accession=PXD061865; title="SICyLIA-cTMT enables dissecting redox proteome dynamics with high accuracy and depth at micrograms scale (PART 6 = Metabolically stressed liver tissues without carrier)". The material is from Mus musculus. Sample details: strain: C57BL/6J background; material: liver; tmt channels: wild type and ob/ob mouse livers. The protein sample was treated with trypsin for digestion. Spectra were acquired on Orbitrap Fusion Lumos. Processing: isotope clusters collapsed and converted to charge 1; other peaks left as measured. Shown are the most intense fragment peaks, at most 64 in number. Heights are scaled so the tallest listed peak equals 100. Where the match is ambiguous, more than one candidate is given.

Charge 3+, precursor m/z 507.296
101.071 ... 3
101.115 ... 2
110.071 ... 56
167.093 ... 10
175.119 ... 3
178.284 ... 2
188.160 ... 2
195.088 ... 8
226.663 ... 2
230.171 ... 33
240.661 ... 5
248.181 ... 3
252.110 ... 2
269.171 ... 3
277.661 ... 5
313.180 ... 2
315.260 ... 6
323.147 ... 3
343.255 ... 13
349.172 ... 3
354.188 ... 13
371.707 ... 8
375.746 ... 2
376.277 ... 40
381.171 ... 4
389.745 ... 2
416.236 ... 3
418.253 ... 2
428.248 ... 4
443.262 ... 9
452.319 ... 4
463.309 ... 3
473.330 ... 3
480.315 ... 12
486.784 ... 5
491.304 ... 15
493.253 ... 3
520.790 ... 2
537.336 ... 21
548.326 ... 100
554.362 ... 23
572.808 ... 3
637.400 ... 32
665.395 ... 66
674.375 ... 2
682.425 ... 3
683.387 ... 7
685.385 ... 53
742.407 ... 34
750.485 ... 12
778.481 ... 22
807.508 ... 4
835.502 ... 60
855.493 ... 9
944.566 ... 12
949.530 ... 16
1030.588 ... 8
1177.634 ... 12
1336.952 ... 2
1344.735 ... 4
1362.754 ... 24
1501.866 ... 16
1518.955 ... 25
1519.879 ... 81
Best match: [+229.1629]-LHGQLGHGDK[+229.1629]
Confidence: 99%
Next best: none found
Modified residues: a TMT 6/10/11-plex tag on the N-terminus and a TMT 6/10/11-plex tag on K10
Formula: C61[13C]8H112N18[15N]2O18
Matched intensity: 78%
Neutral mass: 1518.866 Da
Peak assignments: 101.071 -> immonium Q, 110.071 -> immonium H, 167.093 -> HG-CO internal, 195.088 -> HG internal, 230.171 -> whole tag, 240.661 -> b2++, 252.110 -> GHG internal, 269.171 -> b3++, 315.260 -> a1, 323.147 -> HGQ internal, 343.255 -> b1, 371.707 -> y5++, 376.277 -> y1, 389.745 -> b5++, 418.253 -> b6++, 428.248 -> y6++, 452.319 -> a2, 480.315 -> b2, 486.784 -> b7++, 491.304 -> y2, 520.790 -> y8++, 537.336 -> b3, 548.326 -> y3, 572.808 -> b9++, 637.400 -> a4, 665.395 -> b4, 685.385 -> y4, 742.407 -> y5, 750.485 -> a5, 778.481 -> b5, 807.508 -> a6, 835.502 -> b6, 855.493 -> y6, 1177.634 -> y9, 1519.879 -> precursor